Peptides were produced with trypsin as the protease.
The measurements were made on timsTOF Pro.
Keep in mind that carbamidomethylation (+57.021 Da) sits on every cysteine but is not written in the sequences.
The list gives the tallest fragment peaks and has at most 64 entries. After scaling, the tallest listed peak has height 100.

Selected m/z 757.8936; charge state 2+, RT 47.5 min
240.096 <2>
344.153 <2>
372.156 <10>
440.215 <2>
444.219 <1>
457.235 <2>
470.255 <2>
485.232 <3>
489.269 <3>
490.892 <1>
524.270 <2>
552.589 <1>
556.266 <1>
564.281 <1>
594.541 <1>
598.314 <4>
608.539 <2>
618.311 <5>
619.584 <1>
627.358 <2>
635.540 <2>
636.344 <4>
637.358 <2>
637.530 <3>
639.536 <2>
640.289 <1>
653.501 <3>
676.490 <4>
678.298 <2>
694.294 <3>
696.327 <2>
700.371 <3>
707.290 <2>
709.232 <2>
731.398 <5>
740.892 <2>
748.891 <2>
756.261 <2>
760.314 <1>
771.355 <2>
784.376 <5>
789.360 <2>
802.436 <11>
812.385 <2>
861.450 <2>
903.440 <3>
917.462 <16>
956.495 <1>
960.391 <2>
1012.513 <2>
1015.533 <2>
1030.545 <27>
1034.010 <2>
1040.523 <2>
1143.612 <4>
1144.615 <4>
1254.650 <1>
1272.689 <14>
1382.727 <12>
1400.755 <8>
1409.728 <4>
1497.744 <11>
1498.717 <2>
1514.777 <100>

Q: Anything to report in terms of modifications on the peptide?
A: Modifications to report: none.

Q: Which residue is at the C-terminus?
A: K, lysine.

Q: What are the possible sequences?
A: {"DQQIIDAIEGERK": "very strong"}

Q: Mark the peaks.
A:
m/z 489.269: y4
m/z 618.311: y5 +E
m/z 731.398: y6 +I
m/z 802.436: y7 +A
m/z 917.462: y8 +D
m/z 1030.545: y9 +I
m/z 1143.612: y10 +I
m/z 636.344: y11^2 +Q
m/z 700.371: y12^2 +Q
m/z 485.232: b4
m/z 598.314: b5 +I
m/z 784.376: b7 +DA
m/z 1254.650: y11-NH3
m/z 1382.727: y12-NH3
m/z 344.153: a3
m/z 457.235: a4
m/z 748.891: precursor-H2O^2
m/z 1514.777: precursor
m/z 470.255: internal QIID
m/z 1144.615: y10 iso1

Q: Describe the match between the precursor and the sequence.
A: Calculated m/z: 757.8941; error: -0.7 ppm.